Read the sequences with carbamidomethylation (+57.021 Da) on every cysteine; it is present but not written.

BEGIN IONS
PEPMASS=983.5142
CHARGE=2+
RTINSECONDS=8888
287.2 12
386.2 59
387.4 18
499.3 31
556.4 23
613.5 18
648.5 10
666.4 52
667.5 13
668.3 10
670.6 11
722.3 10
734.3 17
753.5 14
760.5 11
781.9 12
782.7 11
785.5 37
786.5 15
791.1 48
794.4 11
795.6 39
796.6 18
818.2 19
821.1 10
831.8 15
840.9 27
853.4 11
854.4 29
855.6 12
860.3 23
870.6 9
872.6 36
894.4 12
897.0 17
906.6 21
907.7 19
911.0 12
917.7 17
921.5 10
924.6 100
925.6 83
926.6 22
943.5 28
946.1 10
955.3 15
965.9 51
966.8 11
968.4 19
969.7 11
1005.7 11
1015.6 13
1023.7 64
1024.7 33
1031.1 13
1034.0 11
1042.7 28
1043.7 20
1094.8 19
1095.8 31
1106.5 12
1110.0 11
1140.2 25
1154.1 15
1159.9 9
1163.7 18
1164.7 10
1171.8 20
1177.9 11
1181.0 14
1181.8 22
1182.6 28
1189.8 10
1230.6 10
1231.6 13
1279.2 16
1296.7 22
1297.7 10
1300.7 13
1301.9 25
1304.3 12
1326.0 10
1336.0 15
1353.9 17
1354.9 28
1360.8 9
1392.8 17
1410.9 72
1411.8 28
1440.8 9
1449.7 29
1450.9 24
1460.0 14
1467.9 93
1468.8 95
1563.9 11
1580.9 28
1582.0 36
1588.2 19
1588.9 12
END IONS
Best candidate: [Delta:H(2)C(2)]-LFVIGGGDSAVEEGTFLTK (85%)
Modified residues: an acetaldehyde adduct on the N-terminus; Calculated mass: 1965.0095 Da; Mass error: +2.2 ppm; Protein match: Thioredoxin reductase (trxB, P66010); Protein positions: 147-165; Taxon: Staphylococcus aureus; Neutral mass: 1965.014 Da
Peak assignments: y_6 (666.4) | y_7 (795.6) | y_8 (924.6) | y_9 (1023.7) | y_10 (1094.8) | y_11 (1181.8) | y_12 (1296.7) | y_13 (1353.9) | y_14 (1410.9) | y_15 (1467.9) | y_16 (1580.9) | y_16^2+ (791.1) | b_2 (287.2) | b_3 (386.2) | b_4 (499.3) | b_5 (556.4) | b_6 (613.5) | b_7 (670.6) | b_8 (785.5) | b_9 (872.6) | b_10 (943.5) | b_11 (1042.7) | b_12 (1171.8) | b_13 (1300.7) | y_8-H2O (906.6) | y_11-H2O (1163.7) | y_14-H2O (1392.8) | b_15-H2O (1440.8) | y_6 13C (667.5) | b_8 13C (786.5) | y_7 13C (796.6) | y_9 13C (1024.7) | b_11 13C (1043.7) | y_12 13C (1297.7) | y_14 13C (1411.8) | y_15 13C (1468.8)

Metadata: Organism of origin: Staphylococcus aureus subsp. aureus str. Newman. Protease used: trypsin. Precursor fragmentation: CID. Fragment tolerance: 0.5 m/z.